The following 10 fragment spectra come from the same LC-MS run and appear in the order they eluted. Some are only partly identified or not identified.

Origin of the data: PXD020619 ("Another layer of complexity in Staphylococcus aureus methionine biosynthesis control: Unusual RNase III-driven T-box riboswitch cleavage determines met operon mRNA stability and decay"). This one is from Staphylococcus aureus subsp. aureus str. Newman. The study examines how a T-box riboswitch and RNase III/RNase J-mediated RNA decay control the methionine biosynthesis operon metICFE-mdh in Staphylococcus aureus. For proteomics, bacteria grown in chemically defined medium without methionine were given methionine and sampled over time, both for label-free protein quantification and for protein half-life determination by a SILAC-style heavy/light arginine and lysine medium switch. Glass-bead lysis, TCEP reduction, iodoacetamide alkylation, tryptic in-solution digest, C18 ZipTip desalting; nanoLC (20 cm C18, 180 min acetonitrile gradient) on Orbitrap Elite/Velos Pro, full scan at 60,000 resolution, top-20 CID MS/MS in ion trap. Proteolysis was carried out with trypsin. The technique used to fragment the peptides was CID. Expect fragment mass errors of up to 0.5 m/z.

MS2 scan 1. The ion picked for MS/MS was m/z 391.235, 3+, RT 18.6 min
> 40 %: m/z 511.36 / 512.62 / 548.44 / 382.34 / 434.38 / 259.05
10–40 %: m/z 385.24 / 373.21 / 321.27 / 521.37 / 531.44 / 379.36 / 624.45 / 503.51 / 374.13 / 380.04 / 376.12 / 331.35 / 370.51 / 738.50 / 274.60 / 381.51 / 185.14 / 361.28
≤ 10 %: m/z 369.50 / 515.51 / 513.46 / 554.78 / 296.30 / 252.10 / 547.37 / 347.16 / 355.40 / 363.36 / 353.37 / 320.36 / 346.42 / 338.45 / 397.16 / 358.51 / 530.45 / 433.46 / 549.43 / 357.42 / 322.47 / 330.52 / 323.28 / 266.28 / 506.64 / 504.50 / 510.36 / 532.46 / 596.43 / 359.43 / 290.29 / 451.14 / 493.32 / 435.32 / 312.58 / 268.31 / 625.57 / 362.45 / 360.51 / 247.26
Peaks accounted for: y1+ 185.14 | a2+ 268.31 | y4++ 274.60 | b2+ 296.30 | y2+ 321.27 | y5++ 331.35 | b3-H2O+ or y6-H2O++ 379.36 | precursor-H2O+++ 385.24 | y3+ 434.38 | y3+ isotope 435.32 | b4-H2O+ 493.32 | y8++ 503.51 | b4+ 511.36 | y4+ 548.44 | y4+ isotope 549.43 | b5+ 624.45 | b5+ isotope 625.57 | b6+ 738.50
Putative peptide: R[+10.0083]ETNLNIK[+8.0142]R[+10.0083]
How sure: confident

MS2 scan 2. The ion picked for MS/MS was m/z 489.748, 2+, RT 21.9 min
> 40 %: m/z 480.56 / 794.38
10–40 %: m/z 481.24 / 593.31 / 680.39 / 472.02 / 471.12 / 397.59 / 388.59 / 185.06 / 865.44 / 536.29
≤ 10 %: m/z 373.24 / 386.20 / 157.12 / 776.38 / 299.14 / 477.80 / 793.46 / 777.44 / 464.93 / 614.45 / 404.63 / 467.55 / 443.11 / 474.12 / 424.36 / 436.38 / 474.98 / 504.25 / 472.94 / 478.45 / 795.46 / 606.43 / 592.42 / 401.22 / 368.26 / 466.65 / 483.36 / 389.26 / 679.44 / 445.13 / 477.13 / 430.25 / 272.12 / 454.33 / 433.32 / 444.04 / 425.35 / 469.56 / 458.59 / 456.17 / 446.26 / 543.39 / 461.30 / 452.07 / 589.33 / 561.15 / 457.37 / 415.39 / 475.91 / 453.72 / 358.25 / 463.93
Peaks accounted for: a2+ 157.12 | y1+ or b2+ 185.06 | y2+ 272.12 | b3+ 299.14 | a4+ 358.25 | b4-H2O+ 368.26 | y3+ 373.24 | b4+ 386.20 | y7++ 397.59 | precursor-H2O++ 480.56 | y4+ 536.29 | b6-NH3+ 589.33 | y5+ 593.31 | b6+ 606.43 | y6+ 680.39 | y7+ 794.38 | y7+ isotope 795.46 | y8+ 865.44
Putative peptide: IANSGYTSR[+10.0083]
How sure: confident

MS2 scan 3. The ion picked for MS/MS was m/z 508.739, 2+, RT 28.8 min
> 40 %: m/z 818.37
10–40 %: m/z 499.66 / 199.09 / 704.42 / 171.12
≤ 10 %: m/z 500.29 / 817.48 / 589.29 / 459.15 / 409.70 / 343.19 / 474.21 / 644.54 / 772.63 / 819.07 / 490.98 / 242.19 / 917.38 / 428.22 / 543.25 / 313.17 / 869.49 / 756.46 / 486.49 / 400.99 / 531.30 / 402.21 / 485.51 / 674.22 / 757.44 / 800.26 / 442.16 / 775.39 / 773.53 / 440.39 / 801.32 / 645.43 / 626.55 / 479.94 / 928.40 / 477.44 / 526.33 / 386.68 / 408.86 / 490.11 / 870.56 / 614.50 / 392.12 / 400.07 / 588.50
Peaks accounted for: a2+ 171.12 | b2+ 199.09 | y2+ 242.19 | b3+ 313.17 | y3+ 343.19 | y7++ 409.70 | b4+ 428.22 | y8++ 459.15 | y4+ 474.21 | precursor-H2O++ 499.66 | b5+ 543.25 | y5+ 589.29 | b6+ 674.22 | y6+ 704.42 | y7+ 818.37 | y8+ 917.38
Putative peptide: VVNDDMTGR[+10.0083]
How sure: confident

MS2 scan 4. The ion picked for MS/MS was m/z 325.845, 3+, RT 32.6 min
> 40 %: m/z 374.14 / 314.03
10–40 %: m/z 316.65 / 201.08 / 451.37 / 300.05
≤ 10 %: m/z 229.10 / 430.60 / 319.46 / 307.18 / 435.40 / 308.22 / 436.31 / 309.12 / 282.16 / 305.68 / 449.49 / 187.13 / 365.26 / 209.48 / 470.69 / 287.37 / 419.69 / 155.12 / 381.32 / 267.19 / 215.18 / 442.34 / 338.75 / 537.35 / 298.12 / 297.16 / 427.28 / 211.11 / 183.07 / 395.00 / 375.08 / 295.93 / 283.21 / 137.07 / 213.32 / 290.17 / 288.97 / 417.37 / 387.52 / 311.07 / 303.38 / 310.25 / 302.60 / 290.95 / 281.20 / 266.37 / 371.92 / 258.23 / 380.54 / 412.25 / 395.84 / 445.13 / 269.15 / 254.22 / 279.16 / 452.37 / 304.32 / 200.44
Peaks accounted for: a2+ 201.08 | b2+ 229.10 | y4++ 267.19 | y2+ 282.16 | y5++ 316.65 | y6++ 374.14 | y7++ 430.60
Putative peptide: DLDVDK[+8.0142]PR[+10.0083]
How sure: confident

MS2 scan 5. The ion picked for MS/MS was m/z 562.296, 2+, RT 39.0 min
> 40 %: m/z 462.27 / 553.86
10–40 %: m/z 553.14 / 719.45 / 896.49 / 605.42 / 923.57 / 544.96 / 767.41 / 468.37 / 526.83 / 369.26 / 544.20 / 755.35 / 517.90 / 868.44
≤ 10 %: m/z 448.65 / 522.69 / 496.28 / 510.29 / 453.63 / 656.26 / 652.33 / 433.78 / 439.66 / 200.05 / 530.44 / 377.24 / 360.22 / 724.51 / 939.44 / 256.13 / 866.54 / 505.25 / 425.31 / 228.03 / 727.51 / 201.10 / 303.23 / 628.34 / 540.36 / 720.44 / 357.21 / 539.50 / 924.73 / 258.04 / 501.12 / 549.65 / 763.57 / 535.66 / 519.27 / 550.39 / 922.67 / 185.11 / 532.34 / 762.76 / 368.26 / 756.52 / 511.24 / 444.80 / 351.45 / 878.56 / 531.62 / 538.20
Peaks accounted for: y1+ 185.11 | y2+ 256.13 | b3+ 258.04 | y5++ 303.23 | y6++ 360.22 | y3+ 369.26 | a4+ 377.24 | y7++ 433.78 | y8++ 462.27 | y4+ 468.37 | y9-H2O++ 517.90 | b5+ 519.27 | y9++ 526.83 | precursor-H2O++ 553.14 | y5+ 605.42 | a6+ 628.34 | b6+ 656.26 | y6+ 719.45 | y6+ isotope 720.44 | b7+ 755.35 | b7+ isotope 756.52 | y7+ 866.54 | b8+ 868.44 | y8+ 923.57 | y8+ isotope 924.73 | b9+ 939.44
Putative peptide: AEGFNHVIAR[+10.0083]
How sure: confident

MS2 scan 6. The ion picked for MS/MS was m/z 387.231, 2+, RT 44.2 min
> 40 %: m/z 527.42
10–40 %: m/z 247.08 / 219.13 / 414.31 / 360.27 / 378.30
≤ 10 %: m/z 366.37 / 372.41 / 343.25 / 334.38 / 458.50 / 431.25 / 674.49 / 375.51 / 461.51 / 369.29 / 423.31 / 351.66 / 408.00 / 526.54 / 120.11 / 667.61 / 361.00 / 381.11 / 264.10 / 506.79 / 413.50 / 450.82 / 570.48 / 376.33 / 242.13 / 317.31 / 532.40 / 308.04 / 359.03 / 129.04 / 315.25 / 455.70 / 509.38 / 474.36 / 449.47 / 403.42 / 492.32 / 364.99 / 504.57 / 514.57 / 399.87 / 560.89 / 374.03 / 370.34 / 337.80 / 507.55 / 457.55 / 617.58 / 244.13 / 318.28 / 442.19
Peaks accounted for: Imm-F 120.11 | a2+ 219.13 | b2+ 247.08 | y3+ 343.25 | b3+ 360.27 | precursor-H2O++ 378.30 | y4+ 414.31 | b4+ 431.25 | y5+ 527.42 | y6+ 674.49
Putative peptide: VFLATGR[+10.0083]
How sure: confident

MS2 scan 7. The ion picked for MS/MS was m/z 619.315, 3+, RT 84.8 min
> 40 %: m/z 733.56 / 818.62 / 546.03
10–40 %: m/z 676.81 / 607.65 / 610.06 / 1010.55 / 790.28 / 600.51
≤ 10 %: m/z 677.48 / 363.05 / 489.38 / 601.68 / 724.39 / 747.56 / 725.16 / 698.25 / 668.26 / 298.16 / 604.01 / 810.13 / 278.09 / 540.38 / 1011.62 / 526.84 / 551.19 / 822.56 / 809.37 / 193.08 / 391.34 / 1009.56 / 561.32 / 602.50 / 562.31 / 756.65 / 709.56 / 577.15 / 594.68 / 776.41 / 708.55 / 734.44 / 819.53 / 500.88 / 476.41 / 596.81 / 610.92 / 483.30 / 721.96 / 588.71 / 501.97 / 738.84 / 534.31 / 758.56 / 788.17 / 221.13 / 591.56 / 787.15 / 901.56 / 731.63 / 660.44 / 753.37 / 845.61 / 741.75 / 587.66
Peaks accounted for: a2+ 193.08 | b2+ 221.13 | b3+ 278.09 | y5++ or a4+ 363.05 | b4+ 391.34 | y11+++ 489.38 | y7++ 500.88 | y13+++ 546.03 | y14+++ or b6-H2O+ 600.51 | y10++ 676.81 | y5+ 724.39 | y11++ 733.56 | y12++ 790.28 | y13++ 818.62
Putative peptide: GYGIINHTFEEFR[+10.0083]PR[+10.0083]
How sure: confident

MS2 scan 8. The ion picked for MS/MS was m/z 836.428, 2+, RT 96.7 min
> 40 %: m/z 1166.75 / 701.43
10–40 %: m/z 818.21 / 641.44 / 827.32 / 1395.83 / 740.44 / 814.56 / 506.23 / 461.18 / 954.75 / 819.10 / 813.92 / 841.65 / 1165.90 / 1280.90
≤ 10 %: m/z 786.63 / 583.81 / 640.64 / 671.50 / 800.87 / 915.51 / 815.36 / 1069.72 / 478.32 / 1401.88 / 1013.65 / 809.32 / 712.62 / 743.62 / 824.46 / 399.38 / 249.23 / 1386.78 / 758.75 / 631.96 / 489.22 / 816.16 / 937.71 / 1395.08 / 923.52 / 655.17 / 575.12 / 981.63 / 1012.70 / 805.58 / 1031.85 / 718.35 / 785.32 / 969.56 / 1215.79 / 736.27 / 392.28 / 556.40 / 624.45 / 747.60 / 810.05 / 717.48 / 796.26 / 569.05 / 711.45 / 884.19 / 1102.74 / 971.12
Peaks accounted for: a2+ 249.23 | b3+ 392.28 | y3+ 399.38 | a4+ 478.32 | b4-NH3+ 489.22 | b4+ 506.23 | y10++ 583.81 | y5-NH3+ 624.45 | y5+ 641.44 | b6-NH3+ 701.43 | b6+ 718.35 | y6+ 740.44 | b7-NH3+ 814.56 | y7-NH3+ 824.46 | precursor-H2O++ 827.32 | y7+ 841.65 | b8-NH3+ 915.51 | y8-NH3+ 937.71 | y8+ 954.75 | b9-H2O+ 1013.65 | y9+ 1069.72 | y10+ 1166.75 | y11+ 1280.90 | b12+ 1386.78 | y12+ 1395.83
Putative peptide: YIDNPDITVNQLMK[+8.0142]
How sure: confident

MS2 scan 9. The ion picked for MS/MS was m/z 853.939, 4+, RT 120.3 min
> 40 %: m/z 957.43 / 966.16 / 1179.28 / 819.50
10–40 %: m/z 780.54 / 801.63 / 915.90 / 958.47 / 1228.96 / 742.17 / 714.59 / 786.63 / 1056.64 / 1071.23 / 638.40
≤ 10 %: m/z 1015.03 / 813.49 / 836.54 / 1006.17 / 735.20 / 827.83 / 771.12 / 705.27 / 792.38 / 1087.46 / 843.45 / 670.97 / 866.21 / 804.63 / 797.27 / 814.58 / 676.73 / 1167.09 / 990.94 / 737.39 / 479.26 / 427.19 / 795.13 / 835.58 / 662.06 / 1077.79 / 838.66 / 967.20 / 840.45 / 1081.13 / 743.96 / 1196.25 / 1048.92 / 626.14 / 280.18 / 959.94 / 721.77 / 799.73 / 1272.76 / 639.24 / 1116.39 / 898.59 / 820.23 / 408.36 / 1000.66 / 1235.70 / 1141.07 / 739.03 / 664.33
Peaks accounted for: b21+++ 714.59 | y13++ 742.17 | b23+++ 786.63 | b16++ 801.63 | b8+ 813.49 | b8+ isotope 814.58 | b24+++ 819.50 | y7-NH3+ 843.45 | b17++ 866.21 | b18++ 915.90 | y8+ 957.43 | y8+ isotope 958.47 | b19++ or b28+++ 966.16 | y9+ 1056.64 | b21++ 1071.23 | b23++ 1179.28 | b24++ 1228.96 | y11+ 1272.76
Putative peptide: SATSELSHIVHAPLTGEVTPLSEVPDQVFSEK[+8.0142]
How sure: fairly confident

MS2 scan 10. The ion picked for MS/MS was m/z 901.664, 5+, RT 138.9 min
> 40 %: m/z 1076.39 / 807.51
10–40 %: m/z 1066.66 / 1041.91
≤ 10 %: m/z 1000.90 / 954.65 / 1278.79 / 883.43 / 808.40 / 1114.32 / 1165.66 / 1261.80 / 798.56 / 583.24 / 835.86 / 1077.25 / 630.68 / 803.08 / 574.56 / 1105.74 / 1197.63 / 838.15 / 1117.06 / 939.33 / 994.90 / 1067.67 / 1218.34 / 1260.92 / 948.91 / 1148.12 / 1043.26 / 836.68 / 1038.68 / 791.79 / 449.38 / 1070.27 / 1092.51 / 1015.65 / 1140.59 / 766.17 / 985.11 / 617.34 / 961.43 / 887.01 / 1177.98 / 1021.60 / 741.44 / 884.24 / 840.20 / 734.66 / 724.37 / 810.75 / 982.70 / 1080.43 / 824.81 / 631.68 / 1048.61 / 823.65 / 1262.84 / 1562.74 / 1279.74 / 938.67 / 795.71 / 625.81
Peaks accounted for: y8++ 449.38 | y7+ 798.56 | y9+ 954.65 | y28+++ 1000.90 | y30+++ 1076.39 | b9+ 1165.66 | b10-NH3+ 1261.80 | b10-NH3+ isotope 1262.84 | b10+ 1278.79 | b10+ isotope 1279.74
Putative peptide: QLVDIER[+10.0083]DWIPEGEGQSLYIR[+10.0083]PFVFATEGALGVGASHQYK[+8.0142]
How sure: tentative
Competing matches: QLVDLER[+10.0083]DWIPEGEGQSLYIR[+10.0083]PFVFATEGALGVGASHQYK[+8.0142] [tentative]
The I/L forms fit the peaks equally well.